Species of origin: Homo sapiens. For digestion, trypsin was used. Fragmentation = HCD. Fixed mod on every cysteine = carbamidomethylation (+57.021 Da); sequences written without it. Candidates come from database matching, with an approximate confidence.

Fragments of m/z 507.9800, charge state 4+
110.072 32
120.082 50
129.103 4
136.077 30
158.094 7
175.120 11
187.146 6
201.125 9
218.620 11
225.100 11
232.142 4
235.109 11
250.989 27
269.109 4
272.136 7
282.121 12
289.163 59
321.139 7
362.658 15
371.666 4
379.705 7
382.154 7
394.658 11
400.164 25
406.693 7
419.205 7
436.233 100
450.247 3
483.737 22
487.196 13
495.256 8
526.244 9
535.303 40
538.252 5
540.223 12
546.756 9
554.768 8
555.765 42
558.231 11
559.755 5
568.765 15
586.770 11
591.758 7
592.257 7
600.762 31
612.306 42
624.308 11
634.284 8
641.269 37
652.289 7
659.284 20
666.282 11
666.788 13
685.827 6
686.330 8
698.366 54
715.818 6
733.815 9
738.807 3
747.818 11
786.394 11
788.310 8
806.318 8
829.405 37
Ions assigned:
175.120 → y1
232.142 → y2
289.163 → y3
436.233 → y4
218.620 → y4^2
535.303 → y5
698.366 → y6
829.405 → y7
483.737 → y8^2
555.765 → y10^2
612.306 → y11^2
685.827 → y12^2
400.164 → b3
487.196 → b4
558.231 → b5
659.284 → b6
806.318 → b7
600.762 → b11^2
666.282 → b12^2
747.818 → b13^2
158.094 → y1-NH3
272.136 → y3-NH3
419.205 → y4-NH3
406.693 → y7-NH3^2
546.756 → y10-H2O^2
382.154 → b3-H2O
540.223 → b5-H2O
641.269 → b6-H2O
321.139 → b6-H2O^2
788.310 → b7-H2O
394.658 → b7-H2O^2
591.758 → b11-H2O^2
738.807 → b13-H2O^2
235.109 → a2
225.100 → internal HS
269.109 → internal HM
282.121 → internal GSH
110.072 → imm. H
120.082 → imm. F
136.077 → imm. Y
592.257 → b11-H2O^2 iso1
666.788 → b12^2 iso1
686.330 → y12^2 iso1
Sequences that fit:
#1 DFHSATM[Oxidation]LGSHMYVFGGR	0.90
Modified residues: oxidation on M7 | Matched intensity: 82% | Backbone bonds with an ion: 14 of 17 | Protein: Kelch domain-containing protein 3 (KLHDC3, Q9BQ90) | Location: 181-198 | Species: Homo sapiens